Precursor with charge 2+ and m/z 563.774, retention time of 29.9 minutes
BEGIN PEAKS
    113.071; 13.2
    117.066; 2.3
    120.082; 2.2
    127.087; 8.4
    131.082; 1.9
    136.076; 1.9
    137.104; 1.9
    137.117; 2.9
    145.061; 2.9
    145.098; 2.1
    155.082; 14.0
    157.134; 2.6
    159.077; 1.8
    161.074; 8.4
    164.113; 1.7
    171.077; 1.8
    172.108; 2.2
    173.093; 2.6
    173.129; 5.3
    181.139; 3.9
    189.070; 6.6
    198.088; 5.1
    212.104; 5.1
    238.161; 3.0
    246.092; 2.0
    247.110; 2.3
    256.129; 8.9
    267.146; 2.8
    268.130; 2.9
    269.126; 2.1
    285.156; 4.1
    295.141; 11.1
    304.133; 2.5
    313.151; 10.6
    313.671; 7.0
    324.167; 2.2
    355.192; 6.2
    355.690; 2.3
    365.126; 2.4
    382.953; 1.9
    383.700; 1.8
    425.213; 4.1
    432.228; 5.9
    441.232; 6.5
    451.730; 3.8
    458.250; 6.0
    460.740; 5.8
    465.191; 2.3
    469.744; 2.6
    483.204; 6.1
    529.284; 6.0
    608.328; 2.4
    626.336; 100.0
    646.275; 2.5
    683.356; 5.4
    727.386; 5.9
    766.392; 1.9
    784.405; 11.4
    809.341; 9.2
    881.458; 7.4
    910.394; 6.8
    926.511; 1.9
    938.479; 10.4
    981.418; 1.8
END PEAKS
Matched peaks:
y1 181.139
y2 238.161
y4 458.250
y5 529.284
y6 626.336
y6++ 313.671
y7 727.386
y8 784.405
y9 881.458
y9++ 441.232
y10 938.479
y10++ 469.744
b2 189.070
b3 246.092
y1-NH3 164.113
y7-H2O++ 355.192
y8-H2O 766.392
y8-H2O++ 383.700
y9-H2O++ 432.228
y10-H2O++ 460.740
b6-H2O 483.204
a2 161.074
internal-GP-CO 127.087
internal-GT-CO 131.082
internal-GP 155.082
internal-GT 159.077
internal-GPG 212.104
internal-PGT 256.129
internal-GPGT 313.151
immonium Y 136.076
Top hit: GMGPGTPAGYGR[+6.0201], secure
Mods: a heavy SILAC label on R12
Chemical formula: C41[13C]6H73N15O15S
Matched intensity: 69%
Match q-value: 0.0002
Source protein: Splicing factor, proline- and glutamine-rich (SFPQ, P23246)
Location: 682-693
Protein's organism: Homo sapiens

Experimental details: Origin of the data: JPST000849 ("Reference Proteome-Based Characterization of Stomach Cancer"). Derived from Homo sapiens. Experimental condition: strain: MKN-74; material: cells; health: stomach cancer; fraction: fraction 7. The digestion used trypsin. Measured on Q Exactive (HCD).